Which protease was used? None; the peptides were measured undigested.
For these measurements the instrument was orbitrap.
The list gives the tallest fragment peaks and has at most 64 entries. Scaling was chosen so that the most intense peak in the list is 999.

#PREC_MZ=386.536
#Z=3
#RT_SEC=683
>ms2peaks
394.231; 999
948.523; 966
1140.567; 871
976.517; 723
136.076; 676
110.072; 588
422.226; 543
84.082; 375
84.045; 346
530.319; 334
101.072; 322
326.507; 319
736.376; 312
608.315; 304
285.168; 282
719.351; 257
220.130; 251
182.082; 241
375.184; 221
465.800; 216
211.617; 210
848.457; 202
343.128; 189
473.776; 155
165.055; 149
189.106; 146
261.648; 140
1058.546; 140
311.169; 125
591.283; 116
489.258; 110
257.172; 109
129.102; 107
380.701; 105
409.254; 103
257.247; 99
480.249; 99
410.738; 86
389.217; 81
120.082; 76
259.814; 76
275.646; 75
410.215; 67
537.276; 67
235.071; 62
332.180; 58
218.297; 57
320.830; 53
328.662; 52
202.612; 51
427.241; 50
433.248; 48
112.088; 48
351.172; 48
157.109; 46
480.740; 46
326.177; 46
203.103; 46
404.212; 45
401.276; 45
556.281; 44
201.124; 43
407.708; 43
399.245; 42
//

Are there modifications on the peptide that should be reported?
None to report.

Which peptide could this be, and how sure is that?
RQHQARAQY (0.99)

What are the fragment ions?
[(84.05, "immonium Q-NH3"), (101.07, "immonium Q"), (110.07, "immonium H"), (112.09, "immonium R-NH3"), (136.08, "immonium Y"), (182.08, "y1"), (202.61, "b3-H2O²⁺"), (203.10, "b3-NH3²⁺"), (211.62, "b3²⁺"), (257.17, "a2"), (275.65, "b4²⁺"), (285.17, "b2"), (311.17, "b5²⁺"), (380.70, "b6-NH3²⁺"), (389.22, "b6²⁺"), (394.23, "a3"), (404.21, "b3-H2O"), (422.23, "b3"), (427.24, "int. QARA"), (480.25, "b8-NH3²⁺"), (537.28, "y4"), (591.28, "y5-NH3"), (608.32, "y5"), (719.35, "y6-NH3"), (736.38, "y6"), (848.46, "b7"), (948.52, "a8"), (976.52, "b8")]

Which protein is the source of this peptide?
ATPase family AAA domain-containing protein 3A (ATAD3A, Q9NVI7), residues 124 to 132; it is shared, with other genes numbering 1.

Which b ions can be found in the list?
b2, b3, b4, b5, b6, b7 and b8.